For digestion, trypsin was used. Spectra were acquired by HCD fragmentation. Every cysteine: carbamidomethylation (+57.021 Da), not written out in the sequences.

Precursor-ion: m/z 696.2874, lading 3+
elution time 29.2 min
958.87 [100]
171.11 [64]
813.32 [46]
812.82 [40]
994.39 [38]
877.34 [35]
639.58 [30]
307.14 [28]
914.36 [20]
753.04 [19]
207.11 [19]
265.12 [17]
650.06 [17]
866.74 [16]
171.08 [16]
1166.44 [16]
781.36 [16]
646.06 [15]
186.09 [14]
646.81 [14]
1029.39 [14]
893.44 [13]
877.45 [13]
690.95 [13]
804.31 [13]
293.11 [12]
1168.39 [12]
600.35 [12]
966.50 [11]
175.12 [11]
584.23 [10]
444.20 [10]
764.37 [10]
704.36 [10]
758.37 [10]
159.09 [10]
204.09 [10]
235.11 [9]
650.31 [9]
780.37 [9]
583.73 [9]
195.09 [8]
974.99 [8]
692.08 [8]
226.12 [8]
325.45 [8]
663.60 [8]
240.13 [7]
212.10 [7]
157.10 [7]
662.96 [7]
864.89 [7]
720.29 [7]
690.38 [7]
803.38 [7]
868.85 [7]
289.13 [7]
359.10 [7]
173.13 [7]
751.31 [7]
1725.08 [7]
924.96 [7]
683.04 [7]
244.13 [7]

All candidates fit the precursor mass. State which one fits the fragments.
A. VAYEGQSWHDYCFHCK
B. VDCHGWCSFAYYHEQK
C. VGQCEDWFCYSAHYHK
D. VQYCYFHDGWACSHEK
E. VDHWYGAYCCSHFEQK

The answer is A, VAYEGQSWHDYCFHCK.

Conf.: 99%
Annotated peaks: y2 = 307.14 | y3 = 444.20 | y5 = 751.31 | y6 = 914.36 | y7 = 1029.39 | y8 = 1166.44 | y8++ = 583.73 | y10++ = 720.29 | y12++ = 812.82 | y13++ = 877.34 | y14++ = 958.87 | y14+++ = 639.58 | y15++ = 994.39 | b2 = 171.11 | y2-H2O = 289.13 | y12-NH3++ = 804.31 | b13-H2O++ = 813.32 | GQ internal = 186.09 | AY-CO internal = 207.11 | AY internal = 235.11 | YE-CO internal = 265.12 | YE internal = 293.11 | immonium W = 159.09 | y8++ isotope = 584.23